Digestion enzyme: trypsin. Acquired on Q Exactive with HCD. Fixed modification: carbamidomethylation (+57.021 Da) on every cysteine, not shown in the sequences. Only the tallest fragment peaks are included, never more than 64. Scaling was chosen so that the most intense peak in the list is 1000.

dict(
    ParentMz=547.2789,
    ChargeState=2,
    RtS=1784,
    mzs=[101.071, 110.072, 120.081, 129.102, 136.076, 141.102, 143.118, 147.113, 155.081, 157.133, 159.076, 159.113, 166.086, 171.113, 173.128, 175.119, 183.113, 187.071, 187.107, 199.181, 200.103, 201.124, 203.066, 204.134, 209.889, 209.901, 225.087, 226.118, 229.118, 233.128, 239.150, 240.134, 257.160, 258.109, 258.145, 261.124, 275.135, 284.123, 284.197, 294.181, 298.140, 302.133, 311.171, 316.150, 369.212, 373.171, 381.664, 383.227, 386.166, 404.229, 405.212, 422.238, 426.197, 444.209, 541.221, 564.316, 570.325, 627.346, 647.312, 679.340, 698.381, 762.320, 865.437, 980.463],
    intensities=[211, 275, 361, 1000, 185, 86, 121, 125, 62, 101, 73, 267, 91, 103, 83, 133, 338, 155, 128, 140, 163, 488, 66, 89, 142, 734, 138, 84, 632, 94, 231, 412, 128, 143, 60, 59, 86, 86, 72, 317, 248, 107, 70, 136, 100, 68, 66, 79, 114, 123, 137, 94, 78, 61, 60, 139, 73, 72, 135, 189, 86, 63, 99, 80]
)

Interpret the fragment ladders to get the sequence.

The neutral mass is 1092.543 Da for the 2+ precursor at m/z 547.2789.

From a start of water plus a proton (19.018), the y ions read from the C-terminal end:
y1 166.086: +147.068 = F
y2 294.181: +128.095 = K
y3 422.238: +128.057 = Q
y5 564.316: +142.078 = a mass that would fit A + A
y6 679.340: +115.024 = D
y ion 865.437: +186.097 = a gap that could be W, or S + V
y ion 980.463: +115.026 = D
Gap between the last y ion and the whole peptide (MH+): 113.09 = L/I

b fragments, read from the N-terminus, starting with one proton (1.007):
b2 229.118: +228.111 = a gap that could be D + L/I, or E + V, or M + P
b3 316.150: +87.032 = S

Joining the ladders at b 316.150 and y 679.340: 99.07 = V

The steps fix LDSVD[142.078 Da]QKF, where a mass stands for residues that they leave open. L stands for leucine or isoleucine, which have the same mass.

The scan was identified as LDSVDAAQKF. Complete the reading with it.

Gap 142.078 -> AA (142.074)
Calculated mass 1092.545 Da; observed 1092.543 Da.

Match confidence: 0.99
Labelled peaks:
101.07 imm. Q
120.08 imm. F
166.09 y1
201.12 a2
229.12 b2
258.11 internal DAA
284.12 internal DSV-H2O
294.18 y2
298.14 b3-H2O
302.13 internal DSV
316.15 b3
373.17 internal SVDA
386.17 internal DAAQ
404.23 y3-H2O
405.21 y3-NH3
422.24 y3
564.32 y5
679.34 y6
865.44 y8
980.46 y9